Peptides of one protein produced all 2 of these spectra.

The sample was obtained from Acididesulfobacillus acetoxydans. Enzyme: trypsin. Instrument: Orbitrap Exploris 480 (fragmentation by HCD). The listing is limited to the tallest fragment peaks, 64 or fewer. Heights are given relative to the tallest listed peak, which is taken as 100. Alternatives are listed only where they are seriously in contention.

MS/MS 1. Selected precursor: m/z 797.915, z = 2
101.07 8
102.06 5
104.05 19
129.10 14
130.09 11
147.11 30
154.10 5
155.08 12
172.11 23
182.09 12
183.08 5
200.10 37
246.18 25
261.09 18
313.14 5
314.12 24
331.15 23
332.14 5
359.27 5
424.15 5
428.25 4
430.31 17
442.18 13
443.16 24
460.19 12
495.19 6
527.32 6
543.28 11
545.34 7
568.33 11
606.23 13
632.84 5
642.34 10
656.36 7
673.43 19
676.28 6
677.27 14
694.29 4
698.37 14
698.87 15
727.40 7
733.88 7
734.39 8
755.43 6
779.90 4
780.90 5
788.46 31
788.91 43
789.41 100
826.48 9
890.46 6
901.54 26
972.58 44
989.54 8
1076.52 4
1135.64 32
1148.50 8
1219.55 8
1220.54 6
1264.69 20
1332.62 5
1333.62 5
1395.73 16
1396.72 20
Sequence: QAMEYAIDKDALVK (0.99)
Peak annotations: 147.11 [y1] | 246.18 [y2] | 359.27 [y3] | 430.31 [y4] | 545.34 [y5] | 673.43 [y6] | 788.46 [y7] | 901.54 [y8] | 972.58 [y9] | 1135.64 [y10] | 568.33 [y10 2+] | 1264.69 [y11] | 632.84 [y11 2+] | 1395.73 [y12] | 698.37 [y12 2+] | 733.88 [y13 2+] | 200.10 [b2] | 331.15 [b3] | 460.19 [b4] | 694.29 [b6] | 129.10 [y1-H2O] | 130.09 [y1-NH3] | 527.32 [y5-H2O] | 182.09 [b2-H2O] | 183.08 [b2-NH3] | 313.14 [b3-H2O] | 314.12 [b3-NH3] | 442.18 [b4-H2O] | 443.16 [b4-NH3] | 606.23 [b5-NH3] | 676.28 [b6-H2O] | 677.27 [b6-NH3] | 1148.50 [b10-NH3] | 1332.62 [b12-NH3] | 101.07 [a1] | 172.11 [a2] | 788.91 [precursor-H2O 2+] | 789.41 [precursor-NH3 2+] | 261.09 [ME internal] | 424.15 [MEY internal] | 428.25 [AIDK internal] | 495.19 [AMEY internal] | 102.06 [imm. E] | 104.05 [imm. M] | 698.87 [y12 2+ isotope] | 1333.62 [b12-NH3 isotope] | 1396.72 [y12 isotope]

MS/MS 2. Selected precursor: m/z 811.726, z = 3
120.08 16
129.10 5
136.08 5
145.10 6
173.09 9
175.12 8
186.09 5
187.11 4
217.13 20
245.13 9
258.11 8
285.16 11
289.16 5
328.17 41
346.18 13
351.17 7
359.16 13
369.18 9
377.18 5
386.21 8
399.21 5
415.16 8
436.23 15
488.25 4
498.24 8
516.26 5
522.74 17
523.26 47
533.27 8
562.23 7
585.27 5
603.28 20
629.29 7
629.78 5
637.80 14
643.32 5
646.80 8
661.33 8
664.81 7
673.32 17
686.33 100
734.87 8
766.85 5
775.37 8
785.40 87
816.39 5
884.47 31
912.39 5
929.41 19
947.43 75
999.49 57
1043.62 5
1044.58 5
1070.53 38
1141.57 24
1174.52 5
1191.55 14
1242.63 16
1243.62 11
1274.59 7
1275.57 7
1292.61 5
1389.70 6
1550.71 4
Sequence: QGVTFQNGDPFTAADVVYSFNR (0.99)
Peak annotations: 175.12 [y1] | 289.16 [y2] | 436.23 [y3] | 523.26 [y4] | 686.33 [y5] | 785.40 [y6] | 884.47 [y7] | 999.49 [y8] | 1070.53 [y9] | 1141.57 [y10] | 1242.63 [y11] | 1389.70 [y12] | 186.09 [b2] | 285.16 [b3] | 386.21 [b4] | 533.27 [b5] | 661.33 [b6] | 775.37 [b7] | 947.43 [b9] | 1191.55 [b11] | 1292.61 [b12] | 734.87 [y13-H2O 2+] | 369.18 [b4-NH3] | 643.32 [b6-H2O] | 929.41 [b9-H2O] | 1174.52 [b11-NH3] | 1274.59 [b12-H2O] | 1275.57 [b12-NH3] | 145.10 [TA-CO internal] | 173.09 [TA internal] | 217.13 [PF-CO internal] | 245.13 [PF internal] | 258.11 [AAD internal] | 328.17 [PFT-H2O internal] | 346.18 [PFT internal] | 359.16 [TAAD internal] | 377.18 [TFQ internal] | 415.16 [QNGD internal] | 488.25 [PFTAA internal] | 603.28 [PFTAAD internal] | 120.08 [imm. F] | 136.08 [imm. Y]

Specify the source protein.
Heme-binding protein A (DEACI_2838, A0A8S0Y3K4).

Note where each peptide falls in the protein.
QGVTFQNGDPFTAADVVYSFNR (119-140), QAMEYAIDKDALVK (334-347).

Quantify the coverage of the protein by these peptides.
36 out of 564 residues (6%).